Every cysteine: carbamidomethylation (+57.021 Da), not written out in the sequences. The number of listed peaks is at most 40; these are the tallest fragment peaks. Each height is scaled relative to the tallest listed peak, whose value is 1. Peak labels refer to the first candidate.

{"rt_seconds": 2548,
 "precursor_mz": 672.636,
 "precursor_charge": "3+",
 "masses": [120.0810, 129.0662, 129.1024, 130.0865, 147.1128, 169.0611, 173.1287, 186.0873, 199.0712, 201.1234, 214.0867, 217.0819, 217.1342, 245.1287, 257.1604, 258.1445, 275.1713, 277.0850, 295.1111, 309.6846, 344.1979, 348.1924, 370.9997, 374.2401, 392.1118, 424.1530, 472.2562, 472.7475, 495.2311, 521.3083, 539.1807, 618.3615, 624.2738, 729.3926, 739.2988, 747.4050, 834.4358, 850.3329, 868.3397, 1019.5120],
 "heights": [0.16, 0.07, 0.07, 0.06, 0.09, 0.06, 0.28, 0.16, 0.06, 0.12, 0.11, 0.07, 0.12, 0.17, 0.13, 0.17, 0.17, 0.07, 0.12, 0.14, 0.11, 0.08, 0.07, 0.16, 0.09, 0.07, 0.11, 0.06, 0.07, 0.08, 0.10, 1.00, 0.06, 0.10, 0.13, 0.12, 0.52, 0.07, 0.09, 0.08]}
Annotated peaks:
120.0810  imm. F
129.1024  y1-H2O
130.0865  y1-NH3
147.1128  y1
173.1287  a2
186.0873  int GQ
199.0712  int SE-H2O
201.1234  b2
217.0819  int SE
217.1342  int PF-CO
245.1287  int PF
257.1604  y2-H2O
258.1445  y2-NH3
275.1713  y2
277.0850  int M(ox)E
295.1111  int FM(ox)
309.6846  y5++
344.1979  int PFV
348.1924  b3
374.2401  y3
392.1118  int M(ox)ED
424.1530  int FM(ox)E
472.2562  int PFVQ
472.7475  y8-H2O++
495.2311  b4
521.3083  y4
539.1807  int FM(ox)ED
618.3615  y5
624.2738  b5
729.3926  y6-H2O
739.2988  b6
747.4050  y6
834.4358  y7
850.3329  b7-H2O
868.3397  b7
1019.5120  y9
Assignment: SLFM(ox)EDEEGQSEPFVQK
How sure: high, 99%
Chemical formula: C87H130N20O33S | Calculated monoisotopic mass: 2014.8830 Da | From protein: Translin-associated factor X-interacting protein 1 (TSNAXIP1, Q2TAA8) | Location: 539-555 | Taxon: Homo sapiens | Measured neutral mass: 2014.886 Da | Stretches of unproven order: S1-L2, G9-Q10

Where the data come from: Sample: Homo sapiens. Digestion enzyme: trypsin. These are HCD spectra.